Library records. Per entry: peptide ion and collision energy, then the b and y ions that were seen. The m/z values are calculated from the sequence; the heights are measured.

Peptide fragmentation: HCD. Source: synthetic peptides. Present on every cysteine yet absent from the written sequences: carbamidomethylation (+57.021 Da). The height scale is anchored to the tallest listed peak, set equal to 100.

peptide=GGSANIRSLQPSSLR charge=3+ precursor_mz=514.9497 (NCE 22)
115.05 2 b2
175.12 1 y1
202.08 5 b3
231.64 1 y4++
273.12 4 b4
280.16 31 y5++
288.20 1 y2
328.68 1 b7++
344.19 2 y6++
372.19 1 b8++
375.24 2 y3
387.16 1 b5
400.73 1 y7++
428.74 6 b9++
444.25 1 y8++
462.27 4 y4
492.76 23 b10++
500.25 2 b6
522.30 16 y9++
541.29 2 b11++
559.32 100 y5
578.84 13 y10++
584.81 1 b12++
635.86 42 y11++
656.35 2 b7
671.38 16 y12++
684.87 1 b14++
687.38 9 y6
714.90 9 y13++
743.38 2 b8
800.46 1 y7
856.46 6 b9
887.49 1 y8
984.52 7 b10

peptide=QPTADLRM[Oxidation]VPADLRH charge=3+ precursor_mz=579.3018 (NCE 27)
156.08 10 y1
213.13 1 y3++
226.12 1 b2
270.65 1 y4++
312.18 1 y2
354.69 46 y6++
404.23 2 y7++
425.26 49 y3
513.23 1 b5
540.29 11 y4
555.80 8 y9++
611.33 14 y5
612.34 47 y10++
669.85 20 y11++
705.37 12 y12++
708.38 100 y6
755.89 26 y13++
782.42 3 b7
804.42 3 y14++
807.45 2 y7
954.48 1 y8

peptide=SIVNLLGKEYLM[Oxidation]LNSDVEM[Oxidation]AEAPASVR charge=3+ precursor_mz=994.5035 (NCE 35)
175.12 34 y1
201.12 53 b2
274.19 6 y2
300.19 17 b3
361.22 11 y3
414.23 16 b4
527.32 26 b5
529.31 100 y5
600.35 70 y6
640.40 5 b6
729.39 41 y7
800.43 49 y8
947.46 16 y9
954.56 13 b9
1076.50 20 y10
1117.63 11 b10
1175.57 13 y11
1230.71 9 b11
1290.60 6 y12

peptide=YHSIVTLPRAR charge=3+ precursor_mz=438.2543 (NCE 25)
175.12 1 y1
250.16 1 y4++
301.13 24 b2
306.70 1 y5++
357.22 1 y6++
388.16 2 b3
406.76 4 y7++
463.30 9 y8++
499.31 2 y4
506.82 100 y9++
575.35 6 y10++
612.39 1 y5
713.44 1 y6
812.51 1 y7

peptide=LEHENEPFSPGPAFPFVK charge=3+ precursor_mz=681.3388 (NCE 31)
147.11 35 y1
197.13 11 y3++
243.13 28 b2
403.23 52 y7++
425.19 40 b7++
431.74 7 y8++
480.27 100 y9++
490.30 30 y4
498.72 7 b8++
509.24 6 b4
523.79 22 y10++
542.24 15 b9++
637.37 11 y5
708.41 9 y6
752.32 53 b6
805.46 33 y7
862.48 42 y8
959.53 61 y9
1046.57 19 y10

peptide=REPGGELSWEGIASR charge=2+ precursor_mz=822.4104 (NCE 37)
175.12 55 y1
262.15 11 y2
286.15 63 b2
333.19 11 y3
413.71 2 b8++
440.23 4 b4
446.27 3 y4
497.25 3 b5
503.29 71 y5
571.27 2 b10++
599.78 3 b11++
626.29 26 b6
632.34 11 y6
679.84 16 y13++
739.37 16 b7
818.42 13 y7
826.41 26 b8
905.45 27 y8
1012.48 22 b9
1018.53 22 y9
1141.53 32 b10
1147.57 7 y10
1198.55 39 b11
1204.60 10 y11
1261.62 19 y12
1311.63 9 b12
1358.67 100 y13
1469.70 13 b14
1487.71 20 y14

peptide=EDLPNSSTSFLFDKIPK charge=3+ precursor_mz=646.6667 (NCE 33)
147.11 9 y1
243.18 1 y4++
244.17 100 y2
245.08 65 b2
357.25 8 y3
358.16 4 b3
374.22 6 y6++
430.77 4 y7++
485.34 11 y4
547.82 1 y9++
598.34 3 y10++
600.37 12 y5
641.86 5 y11++
685.37 12 y12++
742.39 19 y13++
747.44 29 y6
790.92 54 y14++
847.46 4 y15++
860.52 12 y7
1007.59 7 y8
1094.62 8 y9
1195.67 7 y10
1282.70 3 y11
1369.74 5 y12
1483.78 1 y13